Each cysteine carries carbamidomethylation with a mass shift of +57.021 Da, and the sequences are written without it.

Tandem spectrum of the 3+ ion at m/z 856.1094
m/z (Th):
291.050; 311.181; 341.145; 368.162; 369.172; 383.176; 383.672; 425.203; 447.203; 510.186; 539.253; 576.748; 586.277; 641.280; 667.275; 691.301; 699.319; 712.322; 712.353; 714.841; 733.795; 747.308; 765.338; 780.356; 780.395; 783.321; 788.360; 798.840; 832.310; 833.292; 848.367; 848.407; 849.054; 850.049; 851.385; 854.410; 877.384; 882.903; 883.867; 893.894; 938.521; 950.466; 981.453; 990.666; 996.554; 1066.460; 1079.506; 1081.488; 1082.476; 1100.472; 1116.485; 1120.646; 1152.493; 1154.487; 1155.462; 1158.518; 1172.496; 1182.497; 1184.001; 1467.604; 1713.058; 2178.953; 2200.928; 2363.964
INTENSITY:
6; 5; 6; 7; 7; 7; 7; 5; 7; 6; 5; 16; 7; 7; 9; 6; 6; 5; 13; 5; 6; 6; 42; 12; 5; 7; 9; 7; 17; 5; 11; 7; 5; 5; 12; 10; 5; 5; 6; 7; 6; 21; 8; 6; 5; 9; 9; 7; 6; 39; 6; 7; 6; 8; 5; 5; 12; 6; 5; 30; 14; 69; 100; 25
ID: SVVCEGAVVESESILAPNSVVPPAR (0.60)
Precursor neutral mass: 2565.306 Da
Labelled peaks:
- 996.554: y20^2
- 1120.646: y11

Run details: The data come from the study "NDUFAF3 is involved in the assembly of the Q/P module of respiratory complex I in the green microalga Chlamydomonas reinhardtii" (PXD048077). Biological source: Chlamydomonas reinhardtii. Sample details: material: purified mitochondria; extract: immunoprecipitation eluate. Protease used: trypsin. These spectra were measured on Q Exactive.